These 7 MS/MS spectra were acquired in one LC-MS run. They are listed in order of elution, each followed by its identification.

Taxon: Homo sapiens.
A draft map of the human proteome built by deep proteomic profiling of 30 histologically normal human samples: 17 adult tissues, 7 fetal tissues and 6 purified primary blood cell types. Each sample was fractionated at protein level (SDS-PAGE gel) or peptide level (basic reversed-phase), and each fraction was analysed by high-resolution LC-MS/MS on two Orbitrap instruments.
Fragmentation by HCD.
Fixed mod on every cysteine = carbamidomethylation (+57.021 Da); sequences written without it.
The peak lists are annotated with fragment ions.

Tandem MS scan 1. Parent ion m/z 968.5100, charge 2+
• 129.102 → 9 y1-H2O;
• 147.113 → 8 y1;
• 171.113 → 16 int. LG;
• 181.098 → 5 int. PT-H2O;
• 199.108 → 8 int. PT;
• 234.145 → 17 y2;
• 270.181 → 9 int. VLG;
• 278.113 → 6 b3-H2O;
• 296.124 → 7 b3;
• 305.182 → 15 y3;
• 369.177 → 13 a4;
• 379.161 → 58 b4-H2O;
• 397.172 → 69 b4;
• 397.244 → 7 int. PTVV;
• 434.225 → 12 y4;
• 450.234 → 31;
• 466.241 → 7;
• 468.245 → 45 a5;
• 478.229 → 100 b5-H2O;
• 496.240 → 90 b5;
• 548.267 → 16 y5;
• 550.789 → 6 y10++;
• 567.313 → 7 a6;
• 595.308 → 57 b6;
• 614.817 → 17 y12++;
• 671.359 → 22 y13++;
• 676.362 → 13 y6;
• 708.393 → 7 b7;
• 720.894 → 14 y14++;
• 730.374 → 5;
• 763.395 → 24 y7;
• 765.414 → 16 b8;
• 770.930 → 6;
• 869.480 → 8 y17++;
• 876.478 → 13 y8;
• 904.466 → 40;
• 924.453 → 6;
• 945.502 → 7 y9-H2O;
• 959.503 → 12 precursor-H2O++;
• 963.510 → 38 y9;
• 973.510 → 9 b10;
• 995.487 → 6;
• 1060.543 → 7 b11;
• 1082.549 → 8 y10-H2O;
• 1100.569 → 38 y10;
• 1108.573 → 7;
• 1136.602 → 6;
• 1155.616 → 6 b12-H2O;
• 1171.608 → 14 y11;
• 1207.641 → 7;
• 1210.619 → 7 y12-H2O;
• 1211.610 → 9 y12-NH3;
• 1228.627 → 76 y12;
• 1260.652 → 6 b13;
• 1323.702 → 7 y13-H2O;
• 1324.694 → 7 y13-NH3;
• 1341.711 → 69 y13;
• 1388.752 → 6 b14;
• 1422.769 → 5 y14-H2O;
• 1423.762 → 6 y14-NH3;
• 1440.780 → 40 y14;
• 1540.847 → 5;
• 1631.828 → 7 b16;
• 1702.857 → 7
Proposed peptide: [-17.0265]-QSPTVVLGAHSLSKNEASK
Confidence: 0.99
Other possibilities: none
Intensity explained: 89%
Bonds covered: 17 of 18
Protein: Granzyme K (GZMK, P49863)
Residues the ladder does not order: Q1-S2

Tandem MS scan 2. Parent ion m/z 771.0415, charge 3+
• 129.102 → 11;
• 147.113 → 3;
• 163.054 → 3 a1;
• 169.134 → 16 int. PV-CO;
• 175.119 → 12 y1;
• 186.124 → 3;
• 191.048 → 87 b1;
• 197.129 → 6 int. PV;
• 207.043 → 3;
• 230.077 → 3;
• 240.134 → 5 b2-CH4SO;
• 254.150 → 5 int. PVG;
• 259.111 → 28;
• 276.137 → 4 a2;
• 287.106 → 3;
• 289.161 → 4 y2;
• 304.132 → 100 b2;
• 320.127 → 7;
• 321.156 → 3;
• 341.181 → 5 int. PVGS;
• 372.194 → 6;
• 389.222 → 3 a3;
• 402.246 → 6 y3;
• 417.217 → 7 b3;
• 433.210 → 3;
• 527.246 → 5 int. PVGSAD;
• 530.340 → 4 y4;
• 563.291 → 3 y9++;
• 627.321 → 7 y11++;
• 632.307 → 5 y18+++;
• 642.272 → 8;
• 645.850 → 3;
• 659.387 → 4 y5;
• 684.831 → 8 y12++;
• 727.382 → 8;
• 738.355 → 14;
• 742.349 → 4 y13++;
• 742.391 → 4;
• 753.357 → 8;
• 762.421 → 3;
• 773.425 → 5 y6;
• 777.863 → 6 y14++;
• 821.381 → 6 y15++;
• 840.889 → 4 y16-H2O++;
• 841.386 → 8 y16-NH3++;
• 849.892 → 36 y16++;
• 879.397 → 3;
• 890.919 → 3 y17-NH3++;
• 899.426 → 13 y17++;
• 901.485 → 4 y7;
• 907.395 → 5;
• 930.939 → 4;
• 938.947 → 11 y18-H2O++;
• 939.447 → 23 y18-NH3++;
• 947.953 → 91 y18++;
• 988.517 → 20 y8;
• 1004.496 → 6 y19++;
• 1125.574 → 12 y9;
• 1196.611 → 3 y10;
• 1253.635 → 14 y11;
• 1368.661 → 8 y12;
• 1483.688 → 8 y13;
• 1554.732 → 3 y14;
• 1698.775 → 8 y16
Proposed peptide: [+43.0058]-M[+15.9949]LLPVGSADDGAHSQNEKLNR
Confidence: 0.99
Other possibilities: none
Intensity explained: 82%
Bonds covered: 20 of 20
Protein: Cytosolic non-specific dipeptidase (CNDP2, Q96KP4)
Residues the ladder does not order: none

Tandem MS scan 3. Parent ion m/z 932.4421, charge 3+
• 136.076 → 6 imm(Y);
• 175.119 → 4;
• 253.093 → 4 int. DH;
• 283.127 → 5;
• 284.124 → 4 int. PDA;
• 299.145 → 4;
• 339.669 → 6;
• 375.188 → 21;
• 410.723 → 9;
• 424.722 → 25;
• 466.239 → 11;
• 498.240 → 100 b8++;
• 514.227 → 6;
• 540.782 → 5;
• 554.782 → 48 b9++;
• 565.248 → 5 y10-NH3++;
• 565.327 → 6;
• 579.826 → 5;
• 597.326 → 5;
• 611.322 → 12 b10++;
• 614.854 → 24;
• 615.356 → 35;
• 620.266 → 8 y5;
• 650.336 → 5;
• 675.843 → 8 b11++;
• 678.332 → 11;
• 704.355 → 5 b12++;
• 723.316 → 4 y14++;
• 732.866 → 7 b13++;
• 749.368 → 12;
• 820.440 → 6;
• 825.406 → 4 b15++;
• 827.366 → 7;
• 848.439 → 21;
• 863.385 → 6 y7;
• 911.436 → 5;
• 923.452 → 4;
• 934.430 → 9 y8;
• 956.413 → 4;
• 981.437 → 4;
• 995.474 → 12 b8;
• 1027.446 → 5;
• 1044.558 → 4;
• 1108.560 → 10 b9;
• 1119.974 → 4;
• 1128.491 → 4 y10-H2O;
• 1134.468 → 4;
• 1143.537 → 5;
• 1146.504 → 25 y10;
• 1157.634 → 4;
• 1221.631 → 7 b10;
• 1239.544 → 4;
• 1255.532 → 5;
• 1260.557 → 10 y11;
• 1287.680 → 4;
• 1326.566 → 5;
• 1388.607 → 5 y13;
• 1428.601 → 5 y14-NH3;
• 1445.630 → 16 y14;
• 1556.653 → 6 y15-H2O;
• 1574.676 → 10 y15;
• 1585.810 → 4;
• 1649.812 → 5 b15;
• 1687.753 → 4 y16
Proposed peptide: [+43.0058]-N[+0.9840]RHEIAVMLLEGGANPDAKDHYEAT
Confidence: 0.90
Other possibilities: none
Intensity explained: 54%
Bonds covered: 11 of 24
Protein: 26S proteasome non-ATPase regulatory subunit 10 (PSMD10, O75832)
Residues the ladder does not order: N1-M8, P16-D17, K19-D20, H21-T25

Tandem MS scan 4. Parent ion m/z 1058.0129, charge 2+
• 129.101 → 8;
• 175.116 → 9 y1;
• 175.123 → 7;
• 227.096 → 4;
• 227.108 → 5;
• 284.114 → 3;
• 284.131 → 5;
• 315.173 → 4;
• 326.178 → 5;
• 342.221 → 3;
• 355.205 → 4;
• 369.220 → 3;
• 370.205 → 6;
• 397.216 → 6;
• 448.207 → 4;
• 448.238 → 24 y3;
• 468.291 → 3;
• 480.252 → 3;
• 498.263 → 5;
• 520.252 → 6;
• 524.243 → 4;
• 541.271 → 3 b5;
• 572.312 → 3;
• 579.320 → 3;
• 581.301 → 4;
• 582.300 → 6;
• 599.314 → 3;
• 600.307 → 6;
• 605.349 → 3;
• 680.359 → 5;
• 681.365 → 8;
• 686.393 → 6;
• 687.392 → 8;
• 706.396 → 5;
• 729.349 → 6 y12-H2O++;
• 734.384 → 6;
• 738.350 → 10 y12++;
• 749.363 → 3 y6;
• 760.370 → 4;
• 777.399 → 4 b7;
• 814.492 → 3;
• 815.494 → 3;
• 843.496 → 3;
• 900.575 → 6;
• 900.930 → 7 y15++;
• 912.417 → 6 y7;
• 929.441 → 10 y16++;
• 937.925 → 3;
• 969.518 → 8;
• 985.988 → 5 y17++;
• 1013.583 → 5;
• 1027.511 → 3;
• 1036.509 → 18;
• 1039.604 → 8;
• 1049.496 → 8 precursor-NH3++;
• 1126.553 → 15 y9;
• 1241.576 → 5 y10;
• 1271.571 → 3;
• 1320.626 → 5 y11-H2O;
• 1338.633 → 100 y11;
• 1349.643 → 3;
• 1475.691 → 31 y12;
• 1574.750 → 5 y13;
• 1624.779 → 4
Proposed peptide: [+43.0058]-TLGPEVHPDTIYSVDWSR
Confidence: 0.99
Other possibilities: none
Intensity explained: 53%
Bonds covered: 12 of 17
Protein: Coronin-1A (CORO1A, P31146)
Residues the ladder does not order: P4-E5, T10-I11, S13-D15, W16-S17

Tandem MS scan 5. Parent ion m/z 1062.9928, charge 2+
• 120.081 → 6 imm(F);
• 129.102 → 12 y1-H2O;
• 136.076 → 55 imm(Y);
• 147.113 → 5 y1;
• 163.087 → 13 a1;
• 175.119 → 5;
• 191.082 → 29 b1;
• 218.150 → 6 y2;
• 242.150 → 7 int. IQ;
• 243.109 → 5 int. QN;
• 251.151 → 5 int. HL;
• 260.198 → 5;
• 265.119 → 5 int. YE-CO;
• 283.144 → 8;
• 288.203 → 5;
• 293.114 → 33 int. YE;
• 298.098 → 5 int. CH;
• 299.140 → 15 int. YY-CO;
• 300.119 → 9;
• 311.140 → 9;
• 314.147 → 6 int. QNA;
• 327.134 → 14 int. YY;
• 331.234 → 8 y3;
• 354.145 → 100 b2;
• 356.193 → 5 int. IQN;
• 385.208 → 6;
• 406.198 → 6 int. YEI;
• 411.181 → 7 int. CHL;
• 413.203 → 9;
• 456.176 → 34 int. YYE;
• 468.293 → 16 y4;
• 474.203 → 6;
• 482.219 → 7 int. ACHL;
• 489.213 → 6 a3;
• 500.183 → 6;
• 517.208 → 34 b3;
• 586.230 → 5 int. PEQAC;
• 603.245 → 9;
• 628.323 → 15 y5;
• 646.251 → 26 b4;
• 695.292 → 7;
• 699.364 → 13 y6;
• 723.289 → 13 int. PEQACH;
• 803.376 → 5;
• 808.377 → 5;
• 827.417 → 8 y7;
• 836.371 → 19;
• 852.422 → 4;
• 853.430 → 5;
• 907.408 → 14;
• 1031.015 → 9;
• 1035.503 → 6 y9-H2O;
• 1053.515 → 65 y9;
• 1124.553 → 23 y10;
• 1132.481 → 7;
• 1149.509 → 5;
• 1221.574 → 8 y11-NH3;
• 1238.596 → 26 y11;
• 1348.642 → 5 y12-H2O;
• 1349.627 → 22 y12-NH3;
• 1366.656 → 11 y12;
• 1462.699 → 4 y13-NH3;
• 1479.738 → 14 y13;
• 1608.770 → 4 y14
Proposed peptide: [+43.0058]-FYYEIQNAPEQACHLAK
Confidence: 0.99
Other possibilities: none
Intensity explained: 82%
Bonds covered: 15 of 16
Protein: 14-3-3 protein gamma (YWHAG, P61981)
Residues the ladder does not order: P9-E10

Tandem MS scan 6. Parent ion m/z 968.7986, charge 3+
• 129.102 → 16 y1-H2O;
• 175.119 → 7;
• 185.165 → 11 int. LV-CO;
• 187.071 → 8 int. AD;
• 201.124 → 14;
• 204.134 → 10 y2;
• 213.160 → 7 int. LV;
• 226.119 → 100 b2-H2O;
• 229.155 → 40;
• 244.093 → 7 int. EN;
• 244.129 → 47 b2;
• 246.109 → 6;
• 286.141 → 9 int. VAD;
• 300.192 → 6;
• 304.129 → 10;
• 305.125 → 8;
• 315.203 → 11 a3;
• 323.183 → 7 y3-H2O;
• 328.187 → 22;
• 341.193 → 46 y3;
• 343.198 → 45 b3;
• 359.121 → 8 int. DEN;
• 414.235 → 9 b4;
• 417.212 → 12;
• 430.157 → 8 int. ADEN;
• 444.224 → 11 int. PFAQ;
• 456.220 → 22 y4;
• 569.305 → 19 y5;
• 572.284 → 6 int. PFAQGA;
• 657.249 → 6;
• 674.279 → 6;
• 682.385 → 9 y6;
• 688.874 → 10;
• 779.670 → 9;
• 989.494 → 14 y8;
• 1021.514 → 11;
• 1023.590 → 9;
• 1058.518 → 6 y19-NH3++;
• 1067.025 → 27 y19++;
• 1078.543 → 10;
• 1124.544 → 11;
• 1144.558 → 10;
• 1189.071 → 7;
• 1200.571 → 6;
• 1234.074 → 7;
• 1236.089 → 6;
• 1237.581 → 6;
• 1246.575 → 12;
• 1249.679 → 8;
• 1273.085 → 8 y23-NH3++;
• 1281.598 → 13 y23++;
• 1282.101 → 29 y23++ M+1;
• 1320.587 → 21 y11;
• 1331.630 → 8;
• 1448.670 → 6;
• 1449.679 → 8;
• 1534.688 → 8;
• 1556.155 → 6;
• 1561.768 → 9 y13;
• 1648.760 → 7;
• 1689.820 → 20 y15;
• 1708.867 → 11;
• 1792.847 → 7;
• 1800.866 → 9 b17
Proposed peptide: [+43.0058]-SLVADENPFAQGALKSEDCFILDHGK
Confidence: 0.99
Other possibilities: none
Intensity explained: 64%
Bonds covered: 14 of 25
Protein: Gelsolin (GSN, P06396)
Residues the ladder does not order: S1-L2, D5-N7, P8-Q11, G12-A13, L14-K15, S16-E17, C19-F20, G25-K26

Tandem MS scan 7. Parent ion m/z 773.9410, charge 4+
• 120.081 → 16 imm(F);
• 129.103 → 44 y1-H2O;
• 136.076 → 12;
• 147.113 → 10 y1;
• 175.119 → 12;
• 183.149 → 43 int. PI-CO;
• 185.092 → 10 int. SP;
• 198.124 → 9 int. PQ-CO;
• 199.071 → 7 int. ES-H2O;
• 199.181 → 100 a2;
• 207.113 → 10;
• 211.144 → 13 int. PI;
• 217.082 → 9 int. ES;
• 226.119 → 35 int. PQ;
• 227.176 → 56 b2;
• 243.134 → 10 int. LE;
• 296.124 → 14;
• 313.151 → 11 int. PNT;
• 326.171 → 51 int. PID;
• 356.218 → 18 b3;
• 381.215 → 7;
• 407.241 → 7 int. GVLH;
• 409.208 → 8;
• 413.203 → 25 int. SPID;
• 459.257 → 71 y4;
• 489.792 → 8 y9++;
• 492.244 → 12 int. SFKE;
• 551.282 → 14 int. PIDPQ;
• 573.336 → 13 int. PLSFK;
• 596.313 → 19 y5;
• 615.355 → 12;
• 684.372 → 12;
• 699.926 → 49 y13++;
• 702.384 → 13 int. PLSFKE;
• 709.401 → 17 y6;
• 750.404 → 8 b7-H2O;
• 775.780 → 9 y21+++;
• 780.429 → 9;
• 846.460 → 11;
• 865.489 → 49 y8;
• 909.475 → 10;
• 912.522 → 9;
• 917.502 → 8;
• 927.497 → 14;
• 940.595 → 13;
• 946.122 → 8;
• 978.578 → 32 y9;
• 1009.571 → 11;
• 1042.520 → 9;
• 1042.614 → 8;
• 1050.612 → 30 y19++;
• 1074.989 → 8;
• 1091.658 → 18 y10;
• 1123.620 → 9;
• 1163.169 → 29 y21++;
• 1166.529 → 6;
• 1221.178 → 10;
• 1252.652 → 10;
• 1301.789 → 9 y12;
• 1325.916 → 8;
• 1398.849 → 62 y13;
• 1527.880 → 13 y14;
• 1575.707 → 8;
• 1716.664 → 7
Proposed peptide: LLESPIDPQPLSFKEPPLLLGVLHPNTK
Confidence: 0.99
Other possibilities: none
Intensity explained: 78%
Bonds covered: 14 of 27
Protein: Adipocyte plasma membrane-associated protein (APMAP, Q9HDC9)
Residues the ladder does not order: S4-D7, P8-Q9, P10-K14, P17-L18, G21-V22, P25-T27